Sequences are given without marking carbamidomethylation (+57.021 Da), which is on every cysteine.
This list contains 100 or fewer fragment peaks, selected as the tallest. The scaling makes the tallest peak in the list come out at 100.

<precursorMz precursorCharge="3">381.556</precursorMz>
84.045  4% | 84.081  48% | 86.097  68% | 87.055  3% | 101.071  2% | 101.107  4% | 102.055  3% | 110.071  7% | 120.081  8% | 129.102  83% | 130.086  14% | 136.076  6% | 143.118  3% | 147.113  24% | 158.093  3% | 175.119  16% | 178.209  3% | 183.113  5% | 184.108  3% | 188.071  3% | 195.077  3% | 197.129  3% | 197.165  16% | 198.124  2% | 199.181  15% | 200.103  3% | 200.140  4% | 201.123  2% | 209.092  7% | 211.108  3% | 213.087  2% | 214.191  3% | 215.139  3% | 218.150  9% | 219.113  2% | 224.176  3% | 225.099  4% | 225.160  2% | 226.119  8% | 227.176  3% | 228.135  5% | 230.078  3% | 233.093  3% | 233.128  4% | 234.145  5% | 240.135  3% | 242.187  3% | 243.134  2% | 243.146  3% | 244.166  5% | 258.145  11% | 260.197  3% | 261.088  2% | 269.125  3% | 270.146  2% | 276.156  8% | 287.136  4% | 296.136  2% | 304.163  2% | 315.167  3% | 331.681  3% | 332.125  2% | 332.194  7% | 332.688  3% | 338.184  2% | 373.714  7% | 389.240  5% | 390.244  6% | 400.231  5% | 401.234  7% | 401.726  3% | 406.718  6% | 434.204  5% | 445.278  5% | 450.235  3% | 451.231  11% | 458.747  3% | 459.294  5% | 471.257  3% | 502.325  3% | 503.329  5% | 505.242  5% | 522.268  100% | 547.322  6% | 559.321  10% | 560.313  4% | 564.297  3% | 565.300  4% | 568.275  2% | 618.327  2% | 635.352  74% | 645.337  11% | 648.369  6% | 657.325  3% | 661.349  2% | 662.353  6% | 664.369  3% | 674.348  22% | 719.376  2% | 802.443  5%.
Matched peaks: 147.113 = y1+ +K, 218.150 = y2+ +A, 332.194 = y3+ +N, 445.278 = y4+ +L, 559.321 = y5+ +N, 674.348 = y6+ +N[+0.9840], 802.443 = y7+ +K, 401.726 = y7++, 458.747 = y8++ +N, 227.176 = b2+ +LL, 129.102 = y1-H2O+, 130.086 = y1-NH3+, 200.140 = y2-H2O+, 201.123 = y2-NH3+, 315.167 = y3-NH3+, 657.325 = y6-NH3+, 450.235 = y8-NH3++, 199.181 = a2+, 471.257 = internal LNKN[+0.9840], 84.081 = imm(K-NH3), 86.097 = imm(L/I), 87.055 = imm(N), 101.107 = imm(K)
Match: LLNKN[+0.9840]NLNAK
Estimated confidence: 75%
Next best: LLNKNN[+0.9840]LNAK, probability 25%
Observed mass: 1141.646 Da

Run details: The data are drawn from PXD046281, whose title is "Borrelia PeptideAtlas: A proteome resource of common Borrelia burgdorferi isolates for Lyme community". The material is from Borreliella burgdorferi.